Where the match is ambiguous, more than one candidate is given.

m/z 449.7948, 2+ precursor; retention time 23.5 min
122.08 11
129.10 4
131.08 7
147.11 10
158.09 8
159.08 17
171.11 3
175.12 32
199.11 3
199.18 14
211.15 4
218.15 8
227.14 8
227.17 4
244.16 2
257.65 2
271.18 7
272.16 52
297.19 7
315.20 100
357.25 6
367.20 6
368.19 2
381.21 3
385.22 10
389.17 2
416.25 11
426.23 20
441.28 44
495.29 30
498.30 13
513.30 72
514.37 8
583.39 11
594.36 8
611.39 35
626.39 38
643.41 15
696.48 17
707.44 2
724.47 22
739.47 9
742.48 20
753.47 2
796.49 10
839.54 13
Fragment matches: y1 (175.12) | y4 (514.37) | y5 (643.41) | y6 (742.48) | b3 (385.22) | b4 (498.30) | b5 (611.39) | b6 (724.47) | y1-NH3 (158.09) | y2-NH3 (271.18) | y5-NH3 (626.39) | b3-NH3 (368.19) | b5-NH3 (594.36) | b5-H2O^2 (297.19) | b6-NH3 (707.44) | a5 (583.39) | a6 (696.48) | precursor-NH3^2 (441.28)
Peptide candidates: {"RVEILLR": 0.99}
Mods: none
Precursor mass error: -1.0 ppm
Intensity explained: 41%
Backbone bonds with an ion: 6 of 6
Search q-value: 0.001
Organism: Spironucleus salmonicida
Order taken from the database: none
Probable co-eluting peptide: TGLLPTPAK, charge 2, m/z 449.27; its peaks: y1 (147.11) | b2 (159.08) | y2 (218.15) | b3 (272.16) | y3 (315.20) | y4 (416.25) | y5 (513.30) | y7 (739.47) | y8 (796.49)

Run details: The biological material was derived from Spironucleus salmonicida. Enzyme used for proteolysis: trypsin. The spectra were recorded on Orbitrap Fusion Lumos.